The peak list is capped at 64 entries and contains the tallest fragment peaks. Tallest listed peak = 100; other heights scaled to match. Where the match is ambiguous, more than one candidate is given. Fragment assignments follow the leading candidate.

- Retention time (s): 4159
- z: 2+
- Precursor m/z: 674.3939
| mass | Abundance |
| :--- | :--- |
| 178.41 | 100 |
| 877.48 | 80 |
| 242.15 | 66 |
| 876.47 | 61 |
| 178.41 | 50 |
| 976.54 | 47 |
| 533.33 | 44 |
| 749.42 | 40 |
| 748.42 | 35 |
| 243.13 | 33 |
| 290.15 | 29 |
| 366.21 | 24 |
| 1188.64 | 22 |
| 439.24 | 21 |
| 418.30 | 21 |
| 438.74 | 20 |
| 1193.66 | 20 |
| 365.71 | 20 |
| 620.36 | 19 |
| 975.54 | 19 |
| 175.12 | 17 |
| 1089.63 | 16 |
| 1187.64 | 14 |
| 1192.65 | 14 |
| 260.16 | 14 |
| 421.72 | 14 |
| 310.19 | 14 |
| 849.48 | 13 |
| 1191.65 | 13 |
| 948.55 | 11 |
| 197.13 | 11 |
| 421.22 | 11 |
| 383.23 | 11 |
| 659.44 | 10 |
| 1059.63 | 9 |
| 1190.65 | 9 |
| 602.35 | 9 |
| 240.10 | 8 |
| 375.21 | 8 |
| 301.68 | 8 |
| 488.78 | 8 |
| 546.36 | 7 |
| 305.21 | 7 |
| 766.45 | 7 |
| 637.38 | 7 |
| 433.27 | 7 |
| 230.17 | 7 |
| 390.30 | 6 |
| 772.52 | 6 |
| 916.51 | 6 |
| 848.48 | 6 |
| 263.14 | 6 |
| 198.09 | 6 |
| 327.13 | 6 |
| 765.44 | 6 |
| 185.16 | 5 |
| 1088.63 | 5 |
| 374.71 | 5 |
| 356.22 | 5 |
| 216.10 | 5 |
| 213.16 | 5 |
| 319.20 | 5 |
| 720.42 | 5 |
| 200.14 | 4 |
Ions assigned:
| m/z | ion |
|---|---|
| 260.16 | y2 |
| 418.30 | b1 |
| 533.33 | b2 |
| 620.36 | b3 |
| 748.42 | b4 |
| 876.47 | b5 |
| 975.54 | b6 |
| 1088.63 | b7 |
| 242.15 | y2-H2O |
| 243.13 | y2-NH3 |
| 356.22 | y3-NH3 |
| 602.35 | b3-H2O |
| 390.30 | a1 |
| 720.42 | a4 |
| 848.48 | a5 |
| 305.21 | intact tag |
Likeliest peptide: (tmtpro)-LDSQQVLQL
Confidence: almost certain, 99%
Next best: none found
Molecular formula: C53[13C]7H103N13[15N]2O19
Theoretical neutral mass: 1346.7730 Da
Precursor mass error: +0.2 ppm
Explained intensity: 31%
Bond coverage: 7 of 8
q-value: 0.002
From protein: BLOC-1-related complex subunit 5 (BORCS5, Q969J3)
Position in protein: 84-92
Taxon: Homo sapiens
Measured neutral mass: 1346.773 Da
Peptide ends: one end was not made by the enzyme
Stretches of unproven order: Q8-L9

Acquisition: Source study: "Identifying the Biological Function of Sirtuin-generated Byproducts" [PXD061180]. The specimen is from Homo sapiens. Sample details: strain: HCT116; material: cell lysate; extract: soluble fraction after 48-58 °C heat gradient; multiplexed treatments: water control, O-acetyl-ADP-ribose, ADP-ribose, nicotinamide, NAD, AMP (1 mM each). The digestion used trypsin. MS2 spectra: HCD, acquired on Orbitrap Fusion Lumos.